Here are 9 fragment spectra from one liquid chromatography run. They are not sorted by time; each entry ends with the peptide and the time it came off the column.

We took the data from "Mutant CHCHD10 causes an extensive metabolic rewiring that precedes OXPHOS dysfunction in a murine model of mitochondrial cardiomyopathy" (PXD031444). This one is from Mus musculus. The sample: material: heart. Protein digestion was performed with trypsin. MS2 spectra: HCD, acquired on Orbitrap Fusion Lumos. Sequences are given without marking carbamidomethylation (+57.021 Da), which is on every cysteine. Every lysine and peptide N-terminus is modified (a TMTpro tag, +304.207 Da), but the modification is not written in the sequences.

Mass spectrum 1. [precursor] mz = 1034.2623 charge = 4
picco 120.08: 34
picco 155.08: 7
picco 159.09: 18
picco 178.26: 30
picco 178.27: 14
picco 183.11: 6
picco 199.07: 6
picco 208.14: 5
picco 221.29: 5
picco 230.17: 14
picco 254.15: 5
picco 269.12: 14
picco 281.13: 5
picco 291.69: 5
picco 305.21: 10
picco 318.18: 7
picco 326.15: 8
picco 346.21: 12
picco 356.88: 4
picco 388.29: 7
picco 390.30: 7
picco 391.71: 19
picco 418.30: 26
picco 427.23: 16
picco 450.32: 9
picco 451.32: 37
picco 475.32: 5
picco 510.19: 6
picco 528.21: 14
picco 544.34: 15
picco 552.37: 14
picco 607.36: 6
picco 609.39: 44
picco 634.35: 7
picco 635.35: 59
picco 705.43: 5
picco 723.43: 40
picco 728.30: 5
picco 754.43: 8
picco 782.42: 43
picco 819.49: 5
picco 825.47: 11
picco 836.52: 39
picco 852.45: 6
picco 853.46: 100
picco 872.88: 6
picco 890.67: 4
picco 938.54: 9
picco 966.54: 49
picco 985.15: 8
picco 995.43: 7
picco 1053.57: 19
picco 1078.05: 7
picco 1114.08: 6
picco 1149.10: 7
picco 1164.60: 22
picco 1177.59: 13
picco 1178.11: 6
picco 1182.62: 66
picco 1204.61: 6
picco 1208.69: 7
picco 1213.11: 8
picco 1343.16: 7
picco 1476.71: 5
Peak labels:
mz,ion
451.32,y1 +K
552.37,y2 +T
609.39,y3 +G
723.43,y4 +N
836.52,y5 +L
1208.69,y8 +SWV
1078.05,y17^2
1149.10,y19^2 +AA
1177.59,y20^2 +G
1213.11,y21^2 +A
1476.71,y27^2
418.30,b1 +I
475.32,b2 +G
635.35,b3 +C
782.42,b4 +F
853.46,b5 +A
966.54,b6 +L
1053.57,b7 +S
1182.62,b8 +E
705.43,y4-18
819.49,y5-17
1204.61,y21-17^2
1164.60,b8-18
390.30,a1
607.36,a3
754.43,a4
825.47,a5
938.54,a6
155.08,PG internal
269.12,PGN internal
326.15,PGNG internal
528.21,PGNGSD internal
120.08,Imm-F
159.09,Imm-W
305.21,intact tag
Call: IGCFALSEPGNGSDAGAASTTAREEGDSWVLNGTK 99%
Recorded at 79.1 min

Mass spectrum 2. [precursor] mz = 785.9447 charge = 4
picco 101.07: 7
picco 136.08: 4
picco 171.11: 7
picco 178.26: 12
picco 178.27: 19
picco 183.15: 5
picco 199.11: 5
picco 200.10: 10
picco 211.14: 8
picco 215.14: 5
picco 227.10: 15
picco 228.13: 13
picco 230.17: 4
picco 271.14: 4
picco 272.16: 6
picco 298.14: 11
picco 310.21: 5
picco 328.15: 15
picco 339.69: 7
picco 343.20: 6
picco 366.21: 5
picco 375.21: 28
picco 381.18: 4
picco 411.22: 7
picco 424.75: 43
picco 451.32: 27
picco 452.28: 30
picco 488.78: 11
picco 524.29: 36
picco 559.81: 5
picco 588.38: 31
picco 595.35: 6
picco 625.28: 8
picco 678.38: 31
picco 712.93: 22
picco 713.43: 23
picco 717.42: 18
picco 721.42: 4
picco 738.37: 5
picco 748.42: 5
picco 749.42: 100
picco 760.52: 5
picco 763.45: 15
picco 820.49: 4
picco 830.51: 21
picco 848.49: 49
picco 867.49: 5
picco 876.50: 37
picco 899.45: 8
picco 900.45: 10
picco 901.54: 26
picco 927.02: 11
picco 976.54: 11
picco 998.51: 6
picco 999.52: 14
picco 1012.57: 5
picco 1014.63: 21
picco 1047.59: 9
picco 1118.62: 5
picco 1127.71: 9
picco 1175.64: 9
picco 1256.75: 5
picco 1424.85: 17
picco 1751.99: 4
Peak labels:
mz,ion
451.32,y1 +K
588.38,y2 +H
717.42,y3 +E
830.51,y4 +L
901.54,y5 +A
1014.63,y6 +L
1127.71,y7 +I
1256.75,y8 +E
1424.85,y10 +PA
712.93,y10^2
763.45,y11^2 +T
1751.99,y13 +PE
876.50,y13^2
927.02,y14^2 +T
452.28,b1 +F
678.38,b3 +PE
749.42,b4 +A
848.49,b5 +V
976.54,b6 +Q
1047.59,b7 +A
1118.62,b8 +A
1175.64,b9 +G
867.49,y13-18^2
721.42,a4
820.49,a5
171.11,AV internal
199.11,TP internal
200.10,QA internal
215.14,LT internal
227.10,PE internal
228.13,VQ internal
271.14,QAA internal
272.16,GLT internal
298.14,PEA internal
328.15,TPE internal
343.20,AGLT internal
411.22,PAEI internal
595.35,PAEILA internal
625.28,PETPAE internal
101.07,Imm-Q
713.43,y10^2+i
Call: FPEAVQAAGLTPETPAEILALEHK 99%
Recorded at 97.2 min

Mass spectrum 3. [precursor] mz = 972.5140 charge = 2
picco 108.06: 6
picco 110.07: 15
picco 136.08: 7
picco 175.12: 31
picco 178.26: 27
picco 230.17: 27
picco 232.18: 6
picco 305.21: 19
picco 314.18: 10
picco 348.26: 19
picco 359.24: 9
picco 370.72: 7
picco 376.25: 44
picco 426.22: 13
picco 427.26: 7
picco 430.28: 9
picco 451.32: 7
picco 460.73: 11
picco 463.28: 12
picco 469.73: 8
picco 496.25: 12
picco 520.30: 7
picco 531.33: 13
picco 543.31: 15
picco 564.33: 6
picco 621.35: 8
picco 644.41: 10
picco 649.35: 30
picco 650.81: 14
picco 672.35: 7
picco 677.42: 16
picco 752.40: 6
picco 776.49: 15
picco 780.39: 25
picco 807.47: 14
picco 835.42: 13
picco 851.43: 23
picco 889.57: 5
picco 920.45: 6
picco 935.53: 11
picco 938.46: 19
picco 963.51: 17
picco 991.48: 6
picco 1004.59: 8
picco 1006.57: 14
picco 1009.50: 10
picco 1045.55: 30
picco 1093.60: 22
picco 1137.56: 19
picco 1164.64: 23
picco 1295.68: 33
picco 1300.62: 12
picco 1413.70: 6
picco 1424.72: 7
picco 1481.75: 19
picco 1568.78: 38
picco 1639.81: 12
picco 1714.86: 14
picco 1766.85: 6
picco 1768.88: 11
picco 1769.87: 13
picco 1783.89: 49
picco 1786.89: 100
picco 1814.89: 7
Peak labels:
mz,ion
175.12,y1 +R
359.24,y3 +AL
430.28,y4 +A
531.33,y5 +T
644.41,y6 +I
807.47,y7 +Y
935.53,y8 +Q
1006.57,y9 +A
1093.60,y10 +S
1164.64,y11 +A
1295.68,y12 +M
1424.72,y13 +E
1481.75,y14 +G
1568.78,y15 +S
376.25,b1 +A
463.28,b2 +S
520.30,b3 +G
649.35,b4 +E
780.39,b5 +M
851.43,b6 +A
938.46,b7 +S
1009.50,b8 +A
1137.56,b9 +Q
1300.62,b10 +Y
1413.70,b11 +I
920.45,b7-18
991.48,b8-18
1639.81,b14-17
348.26,a1
621.35,a4
752.40,a5
963.51,precursor-18^2
136.08,Imm-Y
305.21,intact tag
Call: ASGEMASAQYITAALR 99%
Recorded at 72.2 min

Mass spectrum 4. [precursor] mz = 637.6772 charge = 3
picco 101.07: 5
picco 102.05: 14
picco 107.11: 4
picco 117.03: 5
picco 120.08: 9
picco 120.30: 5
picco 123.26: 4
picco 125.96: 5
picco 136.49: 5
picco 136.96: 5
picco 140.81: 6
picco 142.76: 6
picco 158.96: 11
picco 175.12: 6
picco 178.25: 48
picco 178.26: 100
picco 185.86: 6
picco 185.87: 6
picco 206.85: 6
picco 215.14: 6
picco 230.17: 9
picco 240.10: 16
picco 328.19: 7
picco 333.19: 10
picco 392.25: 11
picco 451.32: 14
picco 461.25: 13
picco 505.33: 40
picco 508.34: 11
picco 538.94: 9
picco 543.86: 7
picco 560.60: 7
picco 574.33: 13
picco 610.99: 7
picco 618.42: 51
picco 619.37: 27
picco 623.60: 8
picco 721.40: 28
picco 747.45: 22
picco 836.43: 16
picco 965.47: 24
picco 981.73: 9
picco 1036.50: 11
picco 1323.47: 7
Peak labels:
mz,ion
175.12,y1 +R
333.19,y3 +AS
461.25,y4 +Q
574.33,y5 +L
721.40,y6 +F
836.43,y7 +D
965.47,y8 +E
1036.50,y9 +A
392.25,b1 +S
505.33,b2 +I
618.42,b3 +I
747.45,b4 +E
101.07,Imm-Q
102.05,Imm-E
120.08,Imm-F
Call: SIIEQAEDFLQASR 99%
Recorded at 106.2 min

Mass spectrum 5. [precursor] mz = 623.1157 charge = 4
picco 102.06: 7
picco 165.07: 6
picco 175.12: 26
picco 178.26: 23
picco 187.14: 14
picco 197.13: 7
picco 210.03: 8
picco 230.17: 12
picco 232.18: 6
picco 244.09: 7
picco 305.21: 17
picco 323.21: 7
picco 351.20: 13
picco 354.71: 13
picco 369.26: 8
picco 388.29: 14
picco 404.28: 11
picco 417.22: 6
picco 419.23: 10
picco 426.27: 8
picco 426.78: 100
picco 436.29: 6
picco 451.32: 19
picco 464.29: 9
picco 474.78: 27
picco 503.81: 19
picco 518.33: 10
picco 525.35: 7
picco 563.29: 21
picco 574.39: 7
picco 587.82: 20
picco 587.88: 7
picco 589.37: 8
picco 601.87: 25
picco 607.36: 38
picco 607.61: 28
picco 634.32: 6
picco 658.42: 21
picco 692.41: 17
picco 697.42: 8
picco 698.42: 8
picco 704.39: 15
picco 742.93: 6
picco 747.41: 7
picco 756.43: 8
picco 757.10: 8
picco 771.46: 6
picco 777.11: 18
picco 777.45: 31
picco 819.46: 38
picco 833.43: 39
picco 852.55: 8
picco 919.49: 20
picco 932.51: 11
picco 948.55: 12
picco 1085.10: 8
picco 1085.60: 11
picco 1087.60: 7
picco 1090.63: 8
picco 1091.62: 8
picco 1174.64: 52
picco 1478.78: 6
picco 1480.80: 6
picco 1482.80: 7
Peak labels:
mz,ion
175.12,y1 +R
948.55,y5
474.78,y5^2
1174.64,y7 +PE
587.82,y7^2
819.46,y12^2
369.26,b1^2 +K
852.55,b2 +D
426.78,b2^2
503.81,b4^2 +PG
601.87,b6^2 +PV
658.42,b7^2 +I
771.46,b9^2 +PE
698.42,b8-17^2
351.20,PGPV internal
464.29,PGPVI internal
102.06,Imm-E
305.21,intact tag
Call: KDPGPVIPEPEKDR 90%
Recorded at 40.8 min

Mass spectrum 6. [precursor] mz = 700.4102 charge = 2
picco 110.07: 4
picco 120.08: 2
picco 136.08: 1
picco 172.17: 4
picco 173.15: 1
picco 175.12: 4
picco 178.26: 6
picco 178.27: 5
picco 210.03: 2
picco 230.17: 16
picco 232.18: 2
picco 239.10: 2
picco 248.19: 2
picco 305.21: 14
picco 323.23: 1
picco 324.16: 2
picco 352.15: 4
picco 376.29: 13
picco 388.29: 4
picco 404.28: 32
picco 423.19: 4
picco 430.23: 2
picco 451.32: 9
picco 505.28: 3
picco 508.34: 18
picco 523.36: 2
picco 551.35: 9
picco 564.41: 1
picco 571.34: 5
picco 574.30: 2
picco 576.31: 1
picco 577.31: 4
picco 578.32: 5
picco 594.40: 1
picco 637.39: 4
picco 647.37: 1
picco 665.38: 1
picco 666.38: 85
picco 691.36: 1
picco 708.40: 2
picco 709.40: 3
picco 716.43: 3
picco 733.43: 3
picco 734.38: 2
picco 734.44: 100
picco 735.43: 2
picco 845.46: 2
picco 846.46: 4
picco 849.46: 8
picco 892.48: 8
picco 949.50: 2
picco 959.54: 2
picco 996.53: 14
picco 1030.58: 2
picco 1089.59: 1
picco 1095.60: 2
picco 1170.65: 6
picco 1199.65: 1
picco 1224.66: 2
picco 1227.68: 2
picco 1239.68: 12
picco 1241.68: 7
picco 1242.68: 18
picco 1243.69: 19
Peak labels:
mz,ion
451.32,y1 +K
508.34,y2 +G
637.39,y3 +E
734.44,y4 +P
849.46,y5 +D
996.53,y6 +F
404.28,b1 +V
551.35,b2 +F
666.38,b3 +D
892.48,b5 +PE
949.50,b6 +G
716.43,y4-18
376.29,a1
523.36,a2
120.08,Imm-F
305.21,intact tag
Call: VFDPEGK 99%
Recorded at 50.4 min

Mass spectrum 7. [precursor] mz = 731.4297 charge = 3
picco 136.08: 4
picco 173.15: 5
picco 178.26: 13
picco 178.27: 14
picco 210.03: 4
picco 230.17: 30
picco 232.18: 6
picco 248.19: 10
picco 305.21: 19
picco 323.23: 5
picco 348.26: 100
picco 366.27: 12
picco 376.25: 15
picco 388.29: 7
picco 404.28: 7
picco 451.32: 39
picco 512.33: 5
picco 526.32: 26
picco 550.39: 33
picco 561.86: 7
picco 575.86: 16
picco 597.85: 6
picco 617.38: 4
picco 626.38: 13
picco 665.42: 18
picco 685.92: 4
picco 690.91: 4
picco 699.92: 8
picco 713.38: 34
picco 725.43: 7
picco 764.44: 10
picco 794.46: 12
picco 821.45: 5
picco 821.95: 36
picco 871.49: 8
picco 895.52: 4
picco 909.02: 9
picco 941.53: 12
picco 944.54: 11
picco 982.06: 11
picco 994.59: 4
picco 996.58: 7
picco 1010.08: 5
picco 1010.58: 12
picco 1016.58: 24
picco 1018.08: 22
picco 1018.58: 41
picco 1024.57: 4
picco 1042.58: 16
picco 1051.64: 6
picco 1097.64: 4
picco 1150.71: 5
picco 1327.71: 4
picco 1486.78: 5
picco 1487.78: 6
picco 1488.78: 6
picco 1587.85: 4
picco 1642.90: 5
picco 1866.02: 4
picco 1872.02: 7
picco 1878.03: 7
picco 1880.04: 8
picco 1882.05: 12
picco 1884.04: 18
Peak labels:
mz,ion
451.32,y1 +K
550.39,y2 +V
665.42,y3 +D
794.46,y4 +E
941.53,y5 +F
1042.58,y6 +T
1327.71,y9 +GEV
909.02,y11^2 +GK
376.25,b1 +A
1051.64,b5
526.32,b5^2
1150.71,b6 +V
575.86,b6^2
626.38,b7^2 +T
699.92,b8^2 +F
764.44,b9^2 +E
1642.90,b10 +D
821.95,b10^2
871.49,b11^2 +V
1024.57,y6-18
617.38,b7-18^2
690.91,b8-18^2
348.26,a1
725.43,precursor-18^3
305.21,intact tag
Call: AGKGEVTFEDVK 99%
Recorded at 51.4 min

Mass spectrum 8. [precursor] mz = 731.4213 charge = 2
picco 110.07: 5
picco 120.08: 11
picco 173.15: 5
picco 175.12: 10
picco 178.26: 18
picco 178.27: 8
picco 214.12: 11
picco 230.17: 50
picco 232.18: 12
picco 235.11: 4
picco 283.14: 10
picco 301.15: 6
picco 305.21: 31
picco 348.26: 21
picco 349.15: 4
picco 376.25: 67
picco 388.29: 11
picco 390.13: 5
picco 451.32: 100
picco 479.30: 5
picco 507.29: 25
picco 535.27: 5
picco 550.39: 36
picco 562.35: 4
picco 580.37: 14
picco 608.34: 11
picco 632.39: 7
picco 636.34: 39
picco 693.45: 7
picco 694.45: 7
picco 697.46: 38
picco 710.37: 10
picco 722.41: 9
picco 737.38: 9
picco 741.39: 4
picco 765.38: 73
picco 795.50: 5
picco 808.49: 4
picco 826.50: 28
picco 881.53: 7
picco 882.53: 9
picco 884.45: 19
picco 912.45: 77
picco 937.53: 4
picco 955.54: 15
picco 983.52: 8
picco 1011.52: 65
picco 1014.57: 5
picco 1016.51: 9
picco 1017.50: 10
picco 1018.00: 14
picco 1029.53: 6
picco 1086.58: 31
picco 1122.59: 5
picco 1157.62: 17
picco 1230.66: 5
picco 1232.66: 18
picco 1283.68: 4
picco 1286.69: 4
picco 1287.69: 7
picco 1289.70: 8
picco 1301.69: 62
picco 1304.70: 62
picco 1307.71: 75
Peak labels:
mz,ion
451.32,y1 +K
550.39,y2 +V
697.46,y3 +F
826.50,y4 +E
955.54,y5 +E
1086.58,y6 +M
376.25,b1 +A
507.29,b2 +M
636.34,b3 +E
765.38,b4 +E
912.45,b5 +F
1011.52,b6 +V
808.49,y4-18
937.53,y5-18
348.26,a1
479.30,a2
608.34,a3
737.38,a4
884.45,a5
983.52,a6
722.41,precursor-18^2
390.13,MEE internal
120.08,Imm-F
305.21,intact tag
Call: AMEEFVK 99%
Recorded at 58.5 min

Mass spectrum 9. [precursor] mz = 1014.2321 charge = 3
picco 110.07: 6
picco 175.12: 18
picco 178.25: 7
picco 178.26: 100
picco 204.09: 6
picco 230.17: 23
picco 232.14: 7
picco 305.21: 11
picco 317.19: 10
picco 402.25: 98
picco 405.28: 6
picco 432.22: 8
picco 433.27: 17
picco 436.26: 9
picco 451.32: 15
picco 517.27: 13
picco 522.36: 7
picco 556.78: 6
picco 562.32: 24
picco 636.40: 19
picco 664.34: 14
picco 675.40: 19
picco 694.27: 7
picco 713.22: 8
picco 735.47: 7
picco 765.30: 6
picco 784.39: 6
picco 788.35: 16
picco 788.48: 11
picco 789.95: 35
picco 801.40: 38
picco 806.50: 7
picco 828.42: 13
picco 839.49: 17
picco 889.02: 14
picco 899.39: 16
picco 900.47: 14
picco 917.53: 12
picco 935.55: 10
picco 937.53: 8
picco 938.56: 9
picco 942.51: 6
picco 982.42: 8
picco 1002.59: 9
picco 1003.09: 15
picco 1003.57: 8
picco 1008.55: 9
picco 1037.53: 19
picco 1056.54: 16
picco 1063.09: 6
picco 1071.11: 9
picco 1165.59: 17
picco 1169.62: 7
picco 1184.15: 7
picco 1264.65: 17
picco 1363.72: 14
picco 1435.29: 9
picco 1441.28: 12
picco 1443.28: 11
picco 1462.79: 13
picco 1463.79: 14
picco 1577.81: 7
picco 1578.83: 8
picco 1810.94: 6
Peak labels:
mz,ion
175.12,y1 +R
232.14,y2 +G
402.25,y4 +GL
517.27,y5 +D
664.34,y6 +F
801.40,y7 +H
900.47,y8 +V
1037.53,y9 +H
1165.59,y10 +Q
1264.65,y11 +V
1363.72,y12 +V
1462.79,y13 +V
1577.81,y14 +D
433.27,b1 +Q
562.32,b2 +E
675.40,b3 +I
788.48,b4 +L
917.53,b5 +E
789.95,b8^2 +NKD
839.49,b9^2 +V
889.02,b10^2 +V
938.56,b11^2 +V
1002.59,b12^2 +Q
1071.11,b13^2 +H
405.28,a1
1008.55,precursor-17^3
110.07,Imm-H
305.21,intact tag
1003.09,b12^2+i
1463.79,y13+i
Call: QEILENKDVVVQHVHFDGLGR 99%
Recorded at 67.5 min